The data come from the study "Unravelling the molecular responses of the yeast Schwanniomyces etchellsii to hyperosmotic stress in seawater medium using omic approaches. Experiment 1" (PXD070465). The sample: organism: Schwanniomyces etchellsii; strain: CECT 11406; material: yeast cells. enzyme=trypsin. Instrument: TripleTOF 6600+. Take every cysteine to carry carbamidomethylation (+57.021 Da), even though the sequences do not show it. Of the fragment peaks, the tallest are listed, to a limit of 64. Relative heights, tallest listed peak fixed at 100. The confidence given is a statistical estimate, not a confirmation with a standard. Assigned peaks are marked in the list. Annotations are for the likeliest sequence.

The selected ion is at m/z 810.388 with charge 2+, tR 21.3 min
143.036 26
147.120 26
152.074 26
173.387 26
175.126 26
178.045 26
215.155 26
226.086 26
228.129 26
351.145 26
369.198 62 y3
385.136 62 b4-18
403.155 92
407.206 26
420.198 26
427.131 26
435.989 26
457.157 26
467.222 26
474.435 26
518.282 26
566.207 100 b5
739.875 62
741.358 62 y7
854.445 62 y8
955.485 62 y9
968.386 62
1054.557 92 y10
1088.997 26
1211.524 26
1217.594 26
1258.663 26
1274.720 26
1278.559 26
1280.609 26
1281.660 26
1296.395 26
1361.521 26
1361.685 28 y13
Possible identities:
  (+42.01)-SESGYVTLVSADGHR (90%)
Modified residues: acetylation on the N-terminus
Elemental formula: C68H106N20O26
Monoisotopic mass: 1618.7587 Da
Share of listed intensity explained: 36%
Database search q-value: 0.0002